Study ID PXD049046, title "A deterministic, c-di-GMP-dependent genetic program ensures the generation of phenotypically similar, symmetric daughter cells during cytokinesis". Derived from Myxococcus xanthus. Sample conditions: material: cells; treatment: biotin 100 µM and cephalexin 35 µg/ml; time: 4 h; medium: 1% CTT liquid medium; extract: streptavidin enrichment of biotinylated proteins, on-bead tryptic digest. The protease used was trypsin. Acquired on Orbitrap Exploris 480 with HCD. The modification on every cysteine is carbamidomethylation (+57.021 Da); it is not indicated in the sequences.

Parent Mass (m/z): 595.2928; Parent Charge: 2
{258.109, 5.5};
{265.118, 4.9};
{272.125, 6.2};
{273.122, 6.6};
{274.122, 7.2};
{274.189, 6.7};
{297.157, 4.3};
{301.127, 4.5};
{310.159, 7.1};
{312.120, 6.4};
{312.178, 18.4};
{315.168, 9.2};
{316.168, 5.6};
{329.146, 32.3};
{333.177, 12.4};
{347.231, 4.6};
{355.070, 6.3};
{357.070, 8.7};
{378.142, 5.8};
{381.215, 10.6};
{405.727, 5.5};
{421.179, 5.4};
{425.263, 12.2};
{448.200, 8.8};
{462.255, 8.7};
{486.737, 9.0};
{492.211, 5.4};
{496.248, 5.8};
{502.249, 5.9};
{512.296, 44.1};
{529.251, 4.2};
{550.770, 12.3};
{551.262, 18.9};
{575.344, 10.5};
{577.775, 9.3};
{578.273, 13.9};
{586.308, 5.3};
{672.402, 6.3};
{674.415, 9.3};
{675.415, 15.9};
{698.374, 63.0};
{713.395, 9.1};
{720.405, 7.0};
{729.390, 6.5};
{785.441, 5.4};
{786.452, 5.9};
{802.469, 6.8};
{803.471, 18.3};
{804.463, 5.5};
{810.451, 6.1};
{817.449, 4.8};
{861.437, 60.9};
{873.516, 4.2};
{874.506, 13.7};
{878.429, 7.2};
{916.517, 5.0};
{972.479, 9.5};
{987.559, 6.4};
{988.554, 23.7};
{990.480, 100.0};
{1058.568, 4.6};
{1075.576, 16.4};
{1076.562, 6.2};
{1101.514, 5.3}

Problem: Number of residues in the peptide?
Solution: 9 residues in total.

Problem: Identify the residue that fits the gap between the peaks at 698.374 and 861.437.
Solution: The step is 163.063; tyrosine (Y) has residue mass 163.063 and matches it.

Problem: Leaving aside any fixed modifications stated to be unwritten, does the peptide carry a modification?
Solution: None to report.

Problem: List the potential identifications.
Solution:
#1 AQEYWSIHR 99%

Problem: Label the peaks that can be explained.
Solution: 312.18 (y2); 425.26 (y3); 512.30 (y4); 698.37 (y5); 861.44 (y6); 990.48 (y7); 329.15 (b3); 492.21 (b4); 972.48 (y7-H2O); 486.74 (y7-H2O²⁺); 1101.51 (y8-NH3); 550.77 (y8-H2O²⁺); 551.26 (y8-NH3²⁺); 312.12 (b3-NH3); 258.11 (int(QE))
Probable second peptide in the scan: LSNAQVIDVTK (2+, m/z 594.34): 315.17 (b3); 347.23 (y3); 462.26 (y4); 575.34 (y5); 802.47 (y7)